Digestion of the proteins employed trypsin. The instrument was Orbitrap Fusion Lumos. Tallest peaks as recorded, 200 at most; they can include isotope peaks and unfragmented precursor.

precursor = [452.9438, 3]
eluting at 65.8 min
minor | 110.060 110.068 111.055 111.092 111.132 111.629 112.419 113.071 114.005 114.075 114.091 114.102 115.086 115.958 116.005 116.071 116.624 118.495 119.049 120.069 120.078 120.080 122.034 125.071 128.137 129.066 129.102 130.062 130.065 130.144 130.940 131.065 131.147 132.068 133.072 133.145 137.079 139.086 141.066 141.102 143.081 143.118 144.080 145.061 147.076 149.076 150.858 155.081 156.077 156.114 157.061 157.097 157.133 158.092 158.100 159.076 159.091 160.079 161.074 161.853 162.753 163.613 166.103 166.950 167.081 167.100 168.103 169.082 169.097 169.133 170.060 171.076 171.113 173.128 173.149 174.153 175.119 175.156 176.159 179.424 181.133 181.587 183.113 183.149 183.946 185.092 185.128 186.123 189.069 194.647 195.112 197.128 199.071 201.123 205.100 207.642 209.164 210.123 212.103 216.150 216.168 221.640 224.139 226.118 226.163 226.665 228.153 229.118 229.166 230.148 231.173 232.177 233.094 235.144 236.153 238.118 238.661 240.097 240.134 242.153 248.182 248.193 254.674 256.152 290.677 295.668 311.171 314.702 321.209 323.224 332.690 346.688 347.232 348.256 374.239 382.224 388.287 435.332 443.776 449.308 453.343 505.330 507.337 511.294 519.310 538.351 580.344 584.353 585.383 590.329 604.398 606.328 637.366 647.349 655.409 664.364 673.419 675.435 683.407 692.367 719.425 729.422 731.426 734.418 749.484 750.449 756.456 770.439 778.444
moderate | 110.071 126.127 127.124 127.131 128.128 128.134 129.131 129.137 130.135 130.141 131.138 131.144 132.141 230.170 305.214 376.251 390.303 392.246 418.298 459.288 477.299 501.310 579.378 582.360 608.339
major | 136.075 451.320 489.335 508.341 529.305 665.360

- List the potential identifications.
  1) [+304.2071]-ATMGLAGK[+304.2071] - confident

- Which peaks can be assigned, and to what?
  126.127 [reporter ion]; 127.124 [reporter ion]; 127.131 [reporter ion]; 128.128 [reporter ion]; 128.134 [reporter ion]; 128.137 [reporter ion]; 129.131 [reporter ion]; 129.137 [reporter ion]; 130.135 [reporter ion]; 130.141 [reporter ion]; 130.144 [reporter ion]; 131.138 [reporter ion]; 131.144 [reporter ion]; 131.147 [reporter ion]; 132.141 [reporter ion]; 133.145 [reporter ion]; 226.163 [y1²⁺]; 226.665 [y1²⁺ iso1]; 254.674 [y2²⁺]; 305.214 [cleaved tag]; 348.256 [a1]; 376.251 [b1]; 449.308 [a2]; 451.320 [y1]; 459.288 [b2-H2O]; 477.299 [b2]; 508.341 [y2]; 579.378 [y3]; 580.344 [a3]; 590.329 [b3-H2O]; 608.339 [b3]; 637.366 [a4]; 647.349 [b4-H2O]; 665.360 [b4]; 675.435 [y4-NH3]; 749.484 [y5]; 750.449 [a5]; 778.444 [b5]

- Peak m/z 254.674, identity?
  m/z 254.674: y2²⁺, the last 2 residues (GK), charge 2+.

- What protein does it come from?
  Alpha-1,3/1,6-mannosyltransferase ALG2 (Alg2, Q9DBE8), residues 384 to 391.

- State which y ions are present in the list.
  y1, y2, y3 and y5.